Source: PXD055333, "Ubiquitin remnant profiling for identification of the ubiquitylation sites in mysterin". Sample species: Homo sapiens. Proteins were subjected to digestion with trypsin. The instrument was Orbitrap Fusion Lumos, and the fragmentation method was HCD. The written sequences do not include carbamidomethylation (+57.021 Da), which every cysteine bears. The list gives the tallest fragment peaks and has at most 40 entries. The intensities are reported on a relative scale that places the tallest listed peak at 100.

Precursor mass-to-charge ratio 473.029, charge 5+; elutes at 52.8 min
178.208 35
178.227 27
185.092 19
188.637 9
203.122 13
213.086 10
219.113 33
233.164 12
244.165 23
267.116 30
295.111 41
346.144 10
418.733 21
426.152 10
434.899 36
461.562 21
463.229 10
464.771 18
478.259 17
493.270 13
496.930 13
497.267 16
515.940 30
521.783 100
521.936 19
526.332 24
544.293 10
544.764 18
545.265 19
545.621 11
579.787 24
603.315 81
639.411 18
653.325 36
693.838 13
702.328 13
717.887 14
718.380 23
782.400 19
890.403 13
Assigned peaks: [(244.165, "y2 +PK"), (418.733, "y7^2"), (717.887, "y11^2"), (782.400, "y12^2 +E"), (521.936, "y12^3"), (545.621, "y13^3 +A"), (295.111, "b2 +YM"), (426.152, "b3 +M"), (267.116, "a2"), (346.144, "int MVD")]
Likeliest peptide: YMMVDSAEDQK[+114.0429]IHRPMAPK [90%]
PTMs: a diglycine remnant of ubiquitin on K11
Molecular formula: C100H161N29O31S3
Theoretical neutral mass: 2360.1075 Da
Intensity explained: 21%
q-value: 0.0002
Protein match: CUE domain-containing protein 2 (CUEDC2, Q9H467)
Neutral mass: 2360.109 Da